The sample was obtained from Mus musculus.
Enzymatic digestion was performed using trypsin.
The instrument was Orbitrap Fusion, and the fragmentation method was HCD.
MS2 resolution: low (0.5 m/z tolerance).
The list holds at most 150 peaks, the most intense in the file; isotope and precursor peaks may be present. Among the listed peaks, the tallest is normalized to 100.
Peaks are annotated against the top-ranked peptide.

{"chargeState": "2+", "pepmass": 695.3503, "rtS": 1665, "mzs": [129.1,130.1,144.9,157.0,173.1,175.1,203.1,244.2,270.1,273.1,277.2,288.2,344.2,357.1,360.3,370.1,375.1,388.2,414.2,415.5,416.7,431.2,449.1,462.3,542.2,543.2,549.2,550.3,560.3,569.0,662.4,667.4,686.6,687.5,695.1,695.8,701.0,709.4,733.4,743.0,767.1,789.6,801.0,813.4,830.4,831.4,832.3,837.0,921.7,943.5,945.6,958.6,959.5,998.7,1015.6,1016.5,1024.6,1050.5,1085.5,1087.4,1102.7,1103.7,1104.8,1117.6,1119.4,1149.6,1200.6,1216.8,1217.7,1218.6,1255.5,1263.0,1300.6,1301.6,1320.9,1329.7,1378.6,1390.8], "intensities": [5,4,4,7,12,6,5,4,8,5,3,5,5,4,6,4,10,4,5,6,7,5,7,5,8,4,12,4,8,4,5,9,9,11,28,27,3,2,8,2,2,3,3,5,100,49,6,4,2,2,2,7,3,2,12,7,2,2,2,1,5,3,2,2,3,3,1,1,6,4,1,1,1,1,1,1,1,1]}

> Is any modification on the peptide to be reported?
No modification to report.

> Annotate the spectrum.
m/z 175.1: y1 +R
m/z 462.3: y4 +TSV
m/z 549.2: y5 +S
m/z 662.4: y6 +L
m/z 733.4: y7 +A
m/z 830.4: y8 +P
m/z 958.6: y9 +Q
m/z 1015.6: y10 +G
m/z 1102.7: y11 +S
m/z 1217.7: y12 +D
m/z 173.1: b2 +AT
m/z 288.2: b3 +D
m/z 375.1: b4 +S
m/z 560.3: b6 +GQ
m/z 344.2: y3-NH3
m/z 1085.5: y11-NH3
m/z 1200.6: y12-NH3
m/z 270.1: b3-H2O
m/z 357.1: b4-H2O
m/z 414.2: b5-H2O
m/z 542.2: b6-H2O
m/z 686.6: precursor-H2O^2+
m/z 550.3: y5 iso1
m/z 831.4: y8 iso1
m/z 959.5: y9 iso1
m/z 1016.5: y10 iso1
m/z 1103.7: y11 iso1
m/z 1218.6: y12 iso1

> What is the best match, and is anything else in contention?
ATDSGQPALSTSVR
Match confidence: 0.99